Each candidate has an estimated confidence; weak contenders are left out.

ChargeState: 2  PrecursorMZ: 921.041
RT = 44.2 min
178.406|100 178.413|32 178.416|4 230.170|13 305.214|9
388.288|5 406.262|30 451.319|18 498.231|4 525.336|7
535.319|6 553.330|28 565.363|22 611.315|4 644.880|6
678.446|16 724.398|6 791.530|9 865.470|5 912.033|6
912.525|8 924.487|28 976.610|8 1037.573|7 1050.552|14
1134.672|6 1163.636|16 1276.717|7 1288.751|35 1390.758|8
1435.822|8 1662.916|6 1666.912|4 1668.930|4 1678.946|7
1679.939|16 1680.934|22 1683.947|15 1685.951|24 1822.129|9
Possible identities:
  (+304.21)-TFPGGTGQIINK(+304.21) - 99%
Elemental formula: C71[13C]14H139N17[15N]4O23
Monoisotopic mass: 1840.0704 Da
Matched intensity: 48%
From protein: Polypeptide N-acetylgalactosaminyltransferase 1 (GALNT1, Q10472)
Precursor neutral mass: 1840.067 Da
Order taken from the database: P3-G4, G5-T6, G7-Q8
Peaks accounted for: 451.319 y(1); 565.363 y(2); 678.446 y(3); 791.530 y(4); 976.610 y(6); 1134.672 y(8); 1288.751 y(10); 644.880 y(10) 2+; 1435.822 y(11); 406.262 b(1); 553.330 b(2); 865.470 b(6); 1050.552 b(8); 1163.636 b(9); 1276.717 b(10); 1390.758 b(11); 535.319 b(2)-H2O; 525.336 a(2); 912.033 precursor-H2O 2+; 912.525 precursor-NH3 2+; 498.231 int PGGTGQ; 305.214 intact tag

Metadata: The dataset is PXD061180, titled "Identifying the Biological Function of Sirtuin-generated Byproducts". Sample organism: Homo sapiens. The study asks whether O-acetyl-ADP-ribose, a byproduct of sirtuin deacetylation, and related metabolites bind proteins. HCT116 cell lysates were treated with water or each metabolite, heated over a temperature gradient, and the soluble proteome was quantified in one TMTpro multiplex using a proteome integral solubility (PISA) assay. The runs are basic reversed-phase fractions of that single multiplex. Recorded for this sample: strain: HCT116; material: cell lysate; extract: soluble fraction after 48-58 °C heat gradient; multiplexed treatments: water control, O-acetyl-ADP-ribose, ADP-ribose, nicotinamide, NAD, AMP (1 mM each). Proteolysis: trypsin. Data were collected with HCD fragmentation on Orbitrap Fusion Lumos.